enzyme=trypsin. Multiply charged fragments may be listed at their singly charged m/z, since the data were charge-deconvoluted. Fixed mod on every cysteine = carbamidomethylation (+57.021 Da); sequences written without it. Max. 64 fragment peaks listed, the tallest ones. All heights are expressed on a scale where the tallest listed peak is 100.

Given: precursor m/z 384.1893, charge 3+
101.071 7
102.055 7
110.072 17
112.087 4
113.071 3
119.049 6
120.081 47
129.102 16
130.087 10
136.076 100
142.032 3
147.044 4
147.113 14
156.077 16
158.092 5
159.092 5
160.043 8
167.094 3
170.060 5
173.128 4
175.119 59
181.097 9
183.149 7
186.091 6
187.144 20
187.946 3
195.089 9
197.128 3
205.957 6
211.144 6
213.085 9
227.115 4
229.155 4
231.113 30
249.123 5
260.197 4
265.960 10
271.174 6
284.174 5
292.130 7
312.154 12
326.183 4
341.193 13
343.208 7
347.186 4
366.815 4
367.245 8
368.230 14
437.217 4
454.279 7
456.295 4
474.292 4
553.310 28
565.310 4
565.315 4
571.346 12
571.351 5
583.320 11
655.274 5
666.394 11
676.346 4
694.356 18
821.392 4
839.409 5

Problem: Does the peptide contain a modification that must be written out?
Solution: Modifications to report: none.

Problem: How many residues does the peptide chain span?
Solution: The peptide is 9 residues long.

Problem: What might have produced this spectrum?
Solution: EFYQEIGHK, 0.99

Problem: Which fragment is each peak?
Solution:
* 147.113 = y1
* 284.174 = y2
* 341.193 = y3
* 454.279 = y4
* 583.320 = y5
* 129.102 = y1-H2O
* 130.087 = y1-NH3
* 565.310 = y5-H2O
* 694.356 = y6-NH3
* 347.186 = y6-H2O 2+
* 102.055 = a1
* 249.123 = a2
* 437.217 = EIGH internal
* 101.071 = Imm-Q
* 110.072 = Imm-H
* 120.081 = Imm-F
* 136.076 = Imm-Y

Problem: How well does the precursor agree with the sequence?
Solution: Referenced to the computed m/z of 384.1891, the error is +0.5 ppm.

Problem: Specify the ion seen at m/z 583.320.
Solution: m/z 583.320: y5, the last 5 residues (EIGHK), charge 1+.

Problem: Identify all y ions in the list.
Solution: y1, y2, y3, y4 and y5.